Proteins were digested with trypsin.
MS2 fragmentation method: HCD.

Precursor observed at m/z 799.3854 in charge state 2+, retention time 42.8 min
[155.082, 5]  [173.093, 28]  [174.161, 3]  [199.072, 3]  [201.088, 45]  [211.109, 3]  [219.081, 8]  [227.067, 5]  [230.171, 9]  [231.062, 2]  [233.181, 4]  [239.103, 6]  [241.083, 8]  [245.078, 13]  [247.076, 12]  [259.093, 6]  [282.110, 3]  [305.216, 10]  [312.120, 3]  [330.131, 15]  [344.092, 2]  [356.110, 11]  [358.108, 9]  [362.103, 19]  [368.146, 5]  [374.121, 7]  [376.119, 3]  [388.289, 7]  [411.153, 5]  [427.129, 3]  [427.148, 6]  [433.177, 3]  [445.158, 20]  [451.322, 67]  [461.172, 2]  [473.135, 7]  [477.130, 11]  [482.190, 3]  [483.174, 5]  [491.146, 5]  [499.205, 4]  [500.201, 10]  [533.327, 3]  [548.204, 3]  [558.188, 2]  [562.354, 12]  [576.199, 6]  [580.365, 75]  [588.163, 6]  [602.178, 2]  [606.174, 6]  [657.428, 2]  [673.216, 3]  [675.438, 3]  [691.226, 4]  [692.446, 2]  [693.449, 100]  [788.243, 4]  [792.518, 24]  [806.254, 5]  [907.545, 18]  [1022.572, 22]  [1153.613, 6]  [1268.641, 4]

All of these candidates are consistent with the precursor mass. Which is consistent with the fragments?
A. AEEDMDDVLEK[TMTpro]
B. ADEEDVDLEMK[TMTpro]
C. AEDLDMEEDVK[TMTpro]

A
Matched fragment ions of the b and y series: 14 for A, 3 for B and 2 for C.

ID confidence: very high
Peaks accounted for: a2 = 173.09; b2 = 201.09; internal DM-CO = 219.08; internal ED-H2O = 227.07; internal DD = 231.06; internal EE-H2O = 241.08; internal ED = 245.08; internal DM = 247.08; internal EE = 259.09; cleaved tag = 305.22; b3-H2O = 312.12; b3 = 330.13; internal EED-H2O = 356.11; internal EDM-H2O = 358.11; internal DMD = 362.10; internal EED = 374.12; internal EDM = 376.12; b4-H2O = 427.15; b4 = 445.16; y1 = 451.32; internal MDDV = 461.17; internal DMDD = 477.13; internal EDMD = 491.15; a5 = 548.20; b5-H2O = 558.19; y2-H2O = 562.35; b5 = 576.20; y2 = 580.37; b6-H2O = 673.22; y3-H2O = 675.44; b6 = 691.23; y3 = 693.45; b7-H2O = 788.24; y4 = 792.52; b7 = 806.25; y5 = 907.55; y6 = 1022.57; y7 = 1153.61; y8 = 1268.64